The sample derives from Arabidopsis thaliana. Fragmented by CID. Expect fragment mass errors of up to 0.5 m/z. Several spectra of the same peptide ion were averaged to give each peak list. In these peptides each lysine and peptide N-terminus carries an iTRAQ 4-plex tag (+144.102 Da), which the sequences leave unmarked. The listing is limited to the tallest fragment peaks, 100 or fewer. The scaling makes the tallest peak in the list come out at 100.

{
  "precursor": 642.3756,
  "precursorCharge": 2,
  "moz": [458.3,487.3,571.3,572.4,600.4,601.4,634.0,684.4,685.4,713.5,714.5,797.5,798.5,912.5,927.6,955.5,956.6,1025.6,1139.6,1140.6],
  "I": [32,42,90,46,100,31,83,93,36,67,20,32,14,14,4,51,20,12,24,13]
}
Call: DLNLIIEPGR (99%)
Modified residues: only the fixed ones
Calculated monoisotopic mass: 1282.7367 Da
Explained intensity: 82%
Stretches of unproven order: D1-N3, P8-R10
Interpreted peaks:
600.4 → b4
684.4 → y6
571.3 → y5
713.5 → b5
955.5 → b7
572.4 → y5 isotope
487.3 → b3
685.4 → y6 isotope
458.3 → y4
797.5 → y7
601.4 → b4 isotope
956.6 → b7 isotope
714.5 → b5 isotope
798.5 → y7 isotope
927.6 → a7